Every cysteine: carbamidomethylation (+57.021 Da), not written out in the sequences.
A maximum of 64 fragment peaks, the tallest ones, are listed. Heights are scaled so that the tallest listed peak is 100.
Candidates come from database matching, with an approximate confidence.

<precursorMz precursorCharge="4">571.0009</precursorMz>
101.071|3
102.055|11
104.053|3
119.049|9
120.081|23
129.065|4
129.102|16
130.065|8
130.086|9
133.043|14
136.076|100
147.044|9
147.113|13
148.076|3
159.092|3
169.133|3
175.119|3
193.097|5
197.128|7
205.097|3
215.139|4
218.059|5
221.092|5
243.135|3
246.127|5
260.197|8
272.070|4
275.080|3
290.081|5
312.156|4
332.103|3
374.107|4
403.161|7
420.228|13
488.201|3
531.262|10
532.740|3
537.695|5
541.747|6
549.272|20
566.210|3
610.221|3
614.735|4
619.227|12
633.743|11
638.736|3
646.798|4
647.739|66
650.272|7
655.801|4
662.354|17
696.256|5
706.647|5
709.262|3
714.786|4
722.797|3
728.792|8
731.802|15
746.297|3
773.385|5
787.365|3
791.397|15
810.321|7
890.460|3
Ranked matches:
* YGCNVDYVLDGPVEIECLK with a calcium ion in place of two protons (+37.947 Da) (unlocalised), 90%
Observed mass: 2279.974 Da
Peak annotations:
102.055: immonium E
129.102: y1-18
130.086: y1-17
133.043: immonium C(cam)
136.076: immonium Y
147.113: y1
169.133: int. PV-28
193.097: a2
197.128: int. PV
215.139: int. EI-28
218.059: int. GC
221.092: b2
243.135: int. EI
260.197: y2
272.070: int. EC-18
275.080: int. CN
290.081: int. EC
332.103: int. GCN
420.228: y3
531.262: y4-18
549.272: y4
646.798: y11-18(2+)
655.801: y11(2+)
662.354: y5
709.262: b6
773.385: y6-18
791.397: y6
890.460: y7

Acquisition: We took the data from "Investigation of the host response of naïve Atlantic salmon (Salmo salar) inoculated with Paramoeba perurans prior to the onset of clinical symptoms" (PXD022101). Taxon: Salmo salar. Serum diluted in Tris/SDS buffer, reduced with DTT, FASP clean-up, iodoacetamide alkylation, trypsin digestion, C18 StageTip desalting; 60 min C18 nanoLC gradient, Q Exactive data-dependent top-12 HCD, label-free. Conditions of this sample: material: blood serum. The sample was digested using trypsin. Acquisition: HCD on Q Exactive.